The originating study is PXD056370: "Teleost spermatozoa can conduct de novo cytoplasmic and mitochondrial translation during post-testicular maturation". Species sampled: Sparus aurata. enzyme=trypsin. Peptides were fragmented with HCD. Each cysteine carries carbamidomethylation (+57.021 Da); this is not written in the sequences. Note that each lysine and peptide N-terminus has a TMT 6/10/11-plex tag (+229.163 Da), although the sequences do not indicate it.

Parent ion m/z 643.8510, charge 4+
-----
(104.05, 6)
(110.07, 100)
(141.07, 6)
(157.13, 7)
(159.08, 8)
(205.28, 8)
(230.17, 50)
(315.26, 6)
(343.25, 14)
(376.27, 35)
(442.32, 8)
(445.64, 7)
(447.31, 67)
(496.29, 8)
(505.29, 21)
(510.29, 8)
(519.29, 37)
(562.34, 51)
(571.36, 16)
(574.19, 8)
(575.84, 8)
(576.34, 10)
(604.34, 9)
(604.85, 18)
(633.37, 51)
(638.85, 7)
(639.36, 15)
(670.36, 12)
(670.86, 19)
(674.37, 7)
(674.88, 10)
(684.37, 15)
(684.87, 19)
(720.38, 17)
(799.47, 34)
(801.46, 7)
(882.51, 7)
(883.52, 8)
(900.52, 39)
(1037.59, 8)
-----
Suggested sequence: IVEIDTHIGCAMSGLIADAK [almost certain, 99%]
Modified residues: only the fixed ones | Chemical formula: C106[13C]8H192N26[15N]2O34S2 | Precursor error: -2.2 ppm | Explained intensity: 76% | Bonds covered: 13 of 19 | Source protein: Proteasome subunit alpha type (PSMA5, A0A2R2YUM3) | Measured neutral mass: 2571.375 Da | Order not shown by the fragments: I4-D5, A11-I16
Marked peaks: 376.27 y1 | 447.31 y2 | 562.34 y3 | 633.37 y4 | 343.25 b1 | 442.32 b2 | 571.36 b3 | 799.47 b5 | 900.52 b6 | 1037.59 b7 | 519.29 b7^2 | 575.84 b8^2 | 604.34 b9^2 | 684.37 b10^2 | 882.51 b6-18 | 510.29 b7-18^2 | 315.26 a1 | 104.05 imm. M | 110.07 imm. H | 230.17 cleaved tag | 576.34 b8^2 13C | 684.87 b10^2 13C | 883.52 b6-18 13C